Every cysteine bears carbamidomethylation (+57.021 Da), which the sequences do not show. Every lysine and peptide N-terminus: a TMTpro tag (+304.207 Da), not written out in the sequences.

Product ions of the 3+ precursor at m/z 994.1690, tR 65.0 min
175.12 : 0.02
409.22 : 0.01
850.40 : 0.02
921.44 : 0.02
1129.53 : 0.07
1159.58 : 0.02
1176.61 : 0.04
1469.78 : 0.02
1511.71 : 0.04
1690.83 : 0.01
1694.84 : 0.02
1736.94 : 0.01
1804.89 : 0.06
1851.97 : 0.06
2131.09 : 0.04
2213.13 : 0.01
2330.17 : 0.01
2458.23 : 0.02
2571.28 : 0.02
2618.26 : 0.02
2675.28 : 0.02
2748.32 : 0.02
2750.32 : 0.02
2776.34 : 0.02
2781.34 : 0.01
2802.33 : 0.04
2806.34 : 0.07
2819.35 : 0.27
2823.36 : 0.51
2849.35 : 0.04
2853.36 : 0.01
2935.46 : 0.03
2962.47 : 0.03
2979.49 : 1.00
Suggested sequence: GCGAAEAVRPPVPAVDFTNTQEAYR (prob. 90%)
Modified residues: only the fixed ones
Precursor mass error: +0.6 ppm
Matched intensity: 16%
Backbone bonds with an ion: 8 of 24
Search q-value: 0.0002
From protein: Proline dehydrogenase (Prodh, F1MAR6)
Protein positions: 65-89
Residues whose order the peaks leave open: G1-E6, V8-R9, P10-V12, P13-V15, F17-E22, A23-Y24
Fragment assignments: y1 175.12 | y3 409.22 | y9 1129.53 | y13 1511.71 | y16 1804.89 | y19 2131.09 | b6 850.40 | b7 921.44 | b9 1176.61 | b12 1469.78 | b15 1736.94 | b16 1851.97 | b9-NH3 1159.58

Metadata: Sample species: Rattus norvegicus. Experimental condition: material: hippocampus; time: young adult (8 weeks old at start); tmt mix: ethanol gavage and water gavage rats; fraction: 22. The digestion used trypsin. The instrument used was Q Exactive HF.